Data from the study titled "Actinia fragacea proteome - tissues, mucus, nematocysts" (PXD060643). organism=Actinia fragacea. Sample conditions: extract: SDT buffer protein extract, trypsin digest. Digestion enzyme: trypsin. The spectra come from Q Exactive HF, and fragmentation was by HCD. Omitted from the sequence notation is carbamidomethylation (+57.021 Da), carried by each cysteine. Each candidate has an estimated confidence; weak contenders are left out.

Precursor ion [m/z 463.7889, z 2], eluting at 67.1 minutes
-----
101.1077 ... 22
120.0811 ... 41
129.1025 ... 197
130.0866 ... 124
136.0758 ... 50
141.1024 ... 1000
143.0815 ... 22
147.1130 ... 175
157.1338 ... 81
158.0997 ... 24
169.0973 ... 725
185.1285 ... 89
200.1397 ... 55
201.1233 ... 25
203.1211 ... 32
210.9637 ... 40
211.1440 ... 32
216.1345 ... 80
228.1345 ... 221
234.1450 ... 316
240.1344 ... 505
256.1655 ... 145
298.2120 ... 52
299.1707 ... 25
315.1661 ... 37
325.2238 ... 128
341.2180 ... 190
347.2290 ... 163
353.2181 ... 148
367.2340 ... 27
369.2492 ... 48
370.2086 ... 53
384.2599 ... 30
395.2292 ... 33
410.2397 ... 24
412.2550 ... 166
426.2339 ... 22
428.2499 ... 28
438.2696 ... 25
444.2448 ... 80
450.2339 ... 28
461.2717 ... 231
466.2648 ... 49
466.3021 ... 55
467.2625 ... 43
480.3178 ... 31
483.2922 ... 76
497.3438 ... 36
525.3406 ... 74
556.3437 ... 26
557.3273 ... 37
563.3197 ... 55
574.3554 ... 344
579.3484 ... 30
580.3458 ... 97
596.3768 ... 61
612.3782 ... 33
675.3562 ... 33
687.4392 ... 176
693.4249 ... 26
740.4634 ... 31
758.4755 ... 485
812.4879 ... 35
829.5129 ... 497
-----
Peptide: PAAILNLSK
Match confidence: confident
Not ruled out: n/a
Chemical formula: C42H75N11O12; Monoisotopic mass: 925.5597 Da; Precursor mass error: +3.9 ppm; Intensity explained: 88%; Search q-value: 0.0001; Observed mass: 925.563 Da; Peptide ends: one end was not made by the enzyme
Explained peaks: 147.1130 (y1), 234.1450 (y2), 347.2290 (y3), 461.2717 (y4), 574.3554 (y5), 687.4392 (y6), 758.4755 (y7), 829.5129 (y8), 169.0973 (b2), 240.1344 (b3), 353.2181 (b4), 466.3021 (b5), 580.3458 (b6), 693.4249 (b7), 129.1025 (y1-H2O), 130.0866 (y1-NH3), 216.1345 (y2-H2O), 444.2448 (y4-NH3), 556.3437 (y5-H2O), 557.3273 (y5-NH3), 740.4634 (y7-H2O), 812.4879 (y8-NH3), 563.3197 (b6-NH3), 141.1024 (a2), 325.2238 (a4), 143.0815 (int(AA)), 157.1338 (int(AI-CO)), 185.1285 (int(AI)), 200.1397 (int(LN-CO)), 201.1233 (int(LS)), 228.1345 (int(LN)), 256.1655 (int(AAI)), 298.2120 (int(AIL)), 315.1661 (int(NLS)), 341.2180 (int(ILN)), 369.2492 (int(AAIL)), 412.2550 (int(AILN)), 428.2499 (int(LNLS)), 101.1077 (immonium K)